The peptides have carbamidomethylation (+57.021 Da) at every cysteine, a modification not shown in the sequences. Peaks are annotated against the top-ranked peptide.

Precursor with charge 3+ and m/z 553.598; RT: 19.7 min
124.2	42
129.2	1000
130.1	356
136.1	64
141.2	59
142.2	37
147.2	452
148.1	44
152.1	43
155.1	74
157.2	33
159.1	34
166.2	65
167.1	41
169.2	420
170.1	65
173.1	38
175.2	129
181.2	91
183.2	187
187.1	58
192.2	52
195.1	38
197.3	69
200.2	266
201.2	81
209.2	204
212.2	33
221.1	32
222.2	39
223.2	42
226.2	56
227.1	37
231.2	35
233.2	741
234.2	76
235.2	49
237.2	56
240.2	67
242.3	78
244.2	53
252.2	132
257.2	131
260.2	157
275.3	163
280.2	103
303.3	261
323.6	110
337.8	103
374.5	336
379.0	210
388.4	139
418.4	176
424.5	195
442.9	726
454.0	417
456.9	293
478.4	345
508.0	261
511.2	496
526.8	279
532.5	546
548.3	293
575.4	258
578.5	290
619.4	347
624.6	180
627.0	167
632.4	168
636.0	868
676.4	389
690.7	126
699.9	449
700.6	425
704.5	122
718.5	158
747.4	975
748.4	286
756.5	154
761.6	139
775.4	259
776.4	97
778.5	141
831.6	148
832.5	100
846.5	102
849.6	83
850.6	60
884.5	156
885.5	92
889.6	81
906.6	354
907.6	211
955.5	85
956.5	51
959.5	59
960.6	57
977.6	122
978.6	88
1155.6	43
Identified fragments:
| m/z | ion |
|---|---|
| 129.2 | y1-18 |
| 147.2 | y1 |
| 195.1 | b3(2+) |
| 233.2 | a2 |
| 303.3 | y2 |
| 374.5 | y6(2+) |
| 388.4 | b7(2+) |
| 418.4 | y3 |
| 424.5 | y11(3+) |
| 442.9 | y7(2+) |
| 456.9 | b8(2+) |
| 478.4 | y8(2+) |
| 575.4 | b5 |
| 578.5 | y10(2+) |
| 636.0 | y11(2+) |
| 676.4 | y5 |
| 699.9 | y12(2+) |
| 704.5 | b6 |
| 747.4 | y6 |
| 748.4 | y6+i |
| 756.5 | y13(2+) |
| 775.4 | b7 |
| 776.4 | b7+i |
| 884.5 | y7 |
| 885.5 | y7+i |
| 955.5 | y8 |
| 956.5 | y8+i |
| 1155.6 | y10 |
Interpretation: M[Oxidation]IKDAEAHAEEDRK (prob. 99%)
Modifications: oxidation on M1
Monoisotopic mass: 1657.7730 Da

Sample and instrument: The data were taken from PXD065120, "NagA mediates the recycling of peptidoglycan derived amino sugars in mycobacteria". Sample origin: Mycolicibacterium smegmatis. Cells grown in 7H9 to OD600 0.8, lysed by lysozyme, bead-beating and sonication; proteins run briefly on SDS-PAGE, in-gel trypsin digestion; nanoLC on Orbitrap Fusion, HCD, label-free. Sample details: material: whole cells; medium: Middlebrook 7H9; time: mid-exponential phase (OD600 0.8); genotype: wild type. Proteolysis: trypsin. Recorded on Orbitrap Fusion. Fragment tolerance: 0.5 m/z.